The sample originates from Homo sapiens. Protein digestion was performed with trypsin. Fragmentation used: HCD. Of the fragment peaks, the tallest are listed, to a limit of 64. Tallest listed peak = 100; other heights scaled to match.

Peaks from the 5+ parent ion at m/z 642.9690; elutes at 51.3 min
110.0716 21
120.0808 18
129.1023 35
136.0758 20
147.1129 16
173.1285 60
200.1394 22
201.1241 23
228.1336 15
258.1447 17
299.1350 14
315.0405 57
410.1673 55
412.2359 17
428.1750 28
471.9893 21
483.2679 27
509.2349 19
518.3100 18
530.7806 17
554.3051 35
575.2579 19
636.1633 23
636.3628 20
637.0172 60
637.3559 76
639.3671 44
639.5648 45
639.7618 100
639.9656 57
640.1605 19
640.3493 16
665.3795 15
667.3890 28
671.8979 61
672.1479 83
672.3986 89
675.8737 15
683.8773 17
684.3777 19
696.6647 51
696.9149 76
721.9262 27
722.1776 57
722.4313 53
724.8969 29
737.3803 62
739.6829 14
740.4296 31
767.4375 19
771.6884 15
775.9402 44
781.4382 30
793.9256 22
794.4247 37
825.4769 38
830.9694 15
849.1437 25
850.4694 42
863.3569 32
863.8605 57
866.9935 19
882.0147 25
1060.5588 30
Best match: (pyro)-QGSATVGLKSKTHAVLVALKRAQSELAAHQK (confidence 90%)
Modifications: cyclisation to pyroglutamate on the N-terminus
Share of listed intensity explained: 36%
Source protein: Proteasome subunit alpha type-1 (PSMA1, P25786)
Taxon: Homo sapiens
Neutral mass: 3209.809 Da
Residues the ladder does not order: Q1-T5, V6-V15, K20-E25, A28-Q30
What each peak is: 147.1129 [y1], 483.2679 [y4], 554.3051 [y5], 667.3890 [y6], 683.8773 [y12^2+], 740.4296 [y13^2+], 775.9402 [y14^2+], 825.4769 [y15^2+], 882.0147 [y16^2+], 428.1750 [b5], 724.8969 [b15^2+], 781.4382 [b16^2+], 830.9694 [b17^2+], 129.1023 [y1-18], 258.1447 [y2-17], 410.1673 [b5-18], 509.2349 [b6-18], 639.3671 [precursor-18^5+], 639.5648 [precursor-17^5+], 110.0716 [immonium H], 639.7618 [precursor-17^5+ 13C], 639.9656 [precursor-17^5+ 13C2], 640.1605 [precursor-17^5+ 13C3], 684.3777 [y12^2+ 13C]